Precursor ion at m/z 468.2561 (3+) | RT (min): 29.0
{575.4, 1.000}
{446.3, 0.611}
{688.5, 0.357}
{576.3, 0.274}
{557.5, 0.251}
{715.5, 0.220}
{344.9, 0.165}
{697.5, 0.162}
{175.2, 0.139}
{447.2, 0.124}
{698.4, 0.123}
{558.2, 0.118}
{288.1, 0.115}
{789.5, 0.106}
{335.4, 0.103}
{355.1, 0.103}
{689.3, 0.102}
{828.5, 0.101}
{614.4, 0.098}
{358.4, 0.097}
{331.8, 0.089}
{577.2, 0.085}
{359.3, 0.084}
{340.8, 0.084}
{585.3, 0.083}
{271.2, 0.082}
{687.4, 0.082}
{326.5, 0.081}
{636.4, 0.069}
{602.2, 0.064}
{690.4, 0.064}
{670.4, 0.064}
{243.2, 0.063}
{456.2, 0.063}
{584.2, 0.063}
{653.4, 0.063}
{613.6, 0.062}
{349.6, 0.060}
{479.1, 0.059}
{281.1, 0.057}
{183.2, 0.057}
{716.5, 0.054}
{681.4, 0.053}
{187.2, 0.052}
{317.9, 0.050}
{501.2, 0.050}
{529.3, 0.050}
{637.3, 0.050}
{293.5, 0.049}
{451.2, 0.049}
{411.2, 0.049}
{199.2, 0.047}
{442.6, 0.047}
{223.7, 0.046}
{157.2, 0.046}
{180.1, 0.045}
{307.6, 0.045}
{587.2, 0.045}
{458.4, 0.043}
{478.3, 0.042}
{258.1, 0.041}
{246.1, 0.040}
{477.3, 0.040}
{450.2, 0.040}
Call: IKENETLESALR [high]
Precursor error: +0.1 ppm
Peak annotations:
157.2  y1-H2O
175.2  y1
223.7  y4 2+
243.2  b4 2+
288.1  y2 or y5 2+
344.9  y6 2+
358.4  b6 2+
359.3  y3
446.3  y4
447.2  y4 isotope
575.4  y5
576.3  y5 isotope
614.4  b5
688.5  y6
715.5  b6
716.5  b6 isotope
789.5  y7
828.5  b7

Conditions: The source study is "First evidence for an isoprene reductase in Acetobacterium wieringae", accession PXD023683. Conditions of this sample: organism: enrichment culture (Acetobacterium wieringae and Comamonas sp.); material: cells; medium: H2/bicarbonate minimal medium; treatment: isoprene; time: 10 days. Protease used: trypsin. MS/MS on Orbitrap Fusion Lumos, fragmentation by HCD. Expect fragment mass errors of up to 0.5 m/z.